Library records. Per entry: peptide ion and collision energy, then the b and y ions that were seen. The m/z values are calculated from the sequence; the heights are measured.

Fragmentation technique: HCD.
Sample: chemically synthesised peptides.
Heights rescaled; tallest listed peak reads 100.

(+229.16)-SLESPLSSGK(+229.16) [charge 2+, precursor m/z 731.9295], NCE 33
317.2022  55 "b1+"
376.2757  18 "y1+"
409.2527  3 "y6++"
430.2863  38 "b2+"
433.2972  26 "y2+"
520.3292  33 "y3+"
559.3289  100 "b3+"
607.3613  42 "y4+"
646.3609  75 "b4+"
720.4453  12 "y5+"
743.4137  3 "b5+"
817.4981  87 "y6+"
856.4977  16 "b6+"
904.5301  59 "y7+"
943.5298  11 "b7+"
1030.5618  6 "b8+"
1033.5728  22 "y8+"
1087.5833  3 "b9+"
1146.6567  14 "y9+"

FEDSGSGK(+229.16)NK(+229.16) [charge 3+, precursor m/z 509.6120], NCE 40
277.1183  32 "b2+"
376.2757  34 "y1+"
392.1452  7 "b3+"
424.2919  9 "y3++"
452.8026  27 "y4++"
490.3187  20 "y2+"
496.3187  27 "y5++"
524.8294  44 "y6++"
568.3454  79 "y7++"
625.8589  100 "y8++"
690.3802  24 "y9++"

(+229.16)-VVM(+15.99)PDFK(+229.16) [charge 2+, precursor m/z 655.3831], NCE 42
329.2386  100 "b1+"
368.2156  4 "y4++"
376.2757  26 "y1+"
428.3070  57 "b2+"
523.3442  78 "y2+"
575.3424  4 "b3+"
638.3711  6 "y3+"
735.4238  36 "y4+"
787.4221  1 "b5+"

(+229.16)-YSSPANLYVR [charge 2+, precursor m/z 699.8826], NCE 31
175.1190  90 "y1+"
274.1874  5 "y2+"
393.2336  68 "b1+"
480.2656  28 "b2+"
567.2976  52 "b3+"
735.3875  23 "b5+"
832.4676  54 "y7+"
849.4304  80 "b6+"
919.4996  37 "y8+"
962.5145  78 "b7+"
1006.5316  100 "y9+"
1125.5778  49 "b8+"
1224.6462  44 "b9+"

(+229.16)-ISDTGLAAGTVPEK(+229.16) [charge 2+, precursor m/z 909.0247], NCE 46
343.2543  54 "b1+"
376.2757  65 "y1+"
430.2863  22 "b2+"
505.3183  14 "y2+"
545.3132  100 "b3+"
602.3711  73 "y3+"
646.3609  26 "b4+"
701.4395  5 "y4+"
703.3824  86 "b5+"
816.4664  43 "b6+"
859.5087  7 "y6+"
887.5035  28 "b7+"
930.5458  3 "y7+"
958.5406  11 "b8+"
1015.5621  10 "b9+"
1116.6099  2 "b10+"